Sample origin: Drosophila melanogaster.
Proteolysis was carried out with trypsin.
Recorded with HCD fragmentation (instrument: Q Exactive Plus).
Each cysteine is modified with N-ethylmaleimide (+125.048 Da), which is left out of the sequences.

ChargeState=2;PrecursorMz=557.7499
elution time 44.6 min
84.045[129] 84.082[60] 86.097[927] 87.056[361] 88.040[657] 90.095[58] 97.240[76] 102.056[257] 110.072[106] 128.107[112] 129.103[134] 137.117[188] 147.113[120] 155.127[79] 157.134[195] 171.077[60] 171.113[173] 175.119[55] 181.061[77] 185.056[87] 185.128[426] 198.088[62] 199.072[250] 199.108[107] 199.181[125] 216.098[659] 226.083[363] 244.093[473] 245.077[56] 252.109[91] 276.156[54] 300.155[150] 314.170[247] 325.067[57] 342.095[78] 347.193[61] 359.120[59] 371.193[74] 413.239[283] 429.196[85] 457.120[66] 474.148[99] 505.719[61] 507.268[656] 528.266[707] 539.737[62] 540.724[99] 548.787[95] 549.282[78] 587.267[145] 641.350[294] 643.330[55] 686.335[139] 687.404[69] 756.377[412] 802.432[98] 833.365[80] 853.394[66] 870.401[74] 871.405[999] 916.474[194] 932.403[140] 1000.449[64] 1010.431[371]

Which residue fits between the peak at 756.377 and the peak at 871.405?
The step is 115.028; aspartate (D) has residue mass 115.027 and matches it.

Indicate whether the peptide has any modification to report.
Affirmative: a heavy SILAC label on R9.

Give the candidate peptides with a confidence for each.
* NEDDIDLDR[+10.0083] (firm)

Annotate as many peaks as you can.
{"y1": 185.128, "y2": 300.155, "y3": 413.239, "y4": 528.266, "y5": 641.350, "y6": 756.377, "y7": 871.405, "y8": 1000.449, "b2": 244.093, "b3": 359.120, "b4": 474.148, "y7-H2O": 853.394, "b2-H2O": 226.083, "b3-NH3": 342.095, "b4-NH3": 457.120, "a1": 87.056, "a2": 216.098, "internal ED": 245.077, "immonium E-H2O": 84.045, "immonium L/I": 86.097, "immonium D": 88.040, "immonium E": 102.056}

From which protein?
Drebrin-like protein (Abp1, Q9VU84), residues 119 to 127.

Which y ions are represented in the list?
y1, y2, y3, y4, y5, y6, y7 and y8.

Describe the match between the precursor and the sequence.
The theoretical m/z is 557.7480, which gives an error of +3.5 ppm.

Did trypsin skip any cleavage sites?
No site was missed.